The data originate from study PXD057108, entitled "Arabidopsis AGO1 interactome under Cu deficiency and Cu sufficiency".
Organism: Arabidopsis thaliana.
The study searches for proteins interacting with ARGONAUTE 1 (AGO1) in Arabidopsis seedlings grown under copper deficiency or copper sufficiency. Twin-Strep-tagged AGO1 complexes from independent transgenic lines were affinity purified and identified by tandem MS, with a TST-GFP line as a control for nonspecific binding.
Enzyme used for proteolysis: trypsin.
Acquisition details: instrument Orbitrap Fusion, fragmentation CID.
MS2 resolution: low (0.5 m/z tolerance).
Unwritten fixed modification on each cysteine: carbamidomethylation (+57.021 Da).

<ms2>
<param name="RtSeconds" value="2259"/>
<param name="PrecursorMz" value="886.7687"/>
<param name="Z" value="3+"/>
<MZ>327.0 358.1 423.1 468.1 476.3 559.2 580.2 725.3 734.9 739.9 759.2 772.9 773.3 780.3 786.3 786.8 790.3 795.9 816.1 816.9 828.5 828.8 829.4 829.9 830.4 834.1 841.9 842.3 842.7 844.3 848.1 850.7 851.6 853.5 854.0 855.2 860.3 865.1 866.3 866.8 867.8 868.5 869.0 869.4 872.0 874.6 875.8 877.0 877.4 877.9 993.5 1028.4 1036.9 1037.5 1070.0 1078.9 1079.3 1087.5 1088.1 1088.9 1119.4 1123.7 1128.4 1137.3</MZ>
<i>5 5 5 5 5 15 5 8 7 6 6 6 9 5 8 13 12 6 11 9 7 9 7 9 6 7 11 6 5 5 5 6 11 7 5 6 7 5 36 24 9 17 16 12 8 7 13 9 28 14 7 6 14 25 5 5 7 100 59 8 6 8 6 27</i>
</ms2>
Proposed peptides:
#1 TGNLVTSGNKDNNASSFTRPTSSFR (confidence 0.90)
Monoisotopic mass: 2657.2794 Da; Precursor mass error: +1.8 ppm; Explained intensity: 23%; Bonds covered: 5 of 24; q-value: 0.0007; Residues the ladder does not order: T1-L4, V5-T6, G8-N9, K10-D11, N12-R25
Explained peaks:
- y5-NH3, 580.2
- y14²⁺, 786.8
- b9, 844.3
- y18²⁺, 993.5
- y19²⁺, 1036.9
- b11 or y20²⁺, 1087.5
- y21²⁺, 1137.3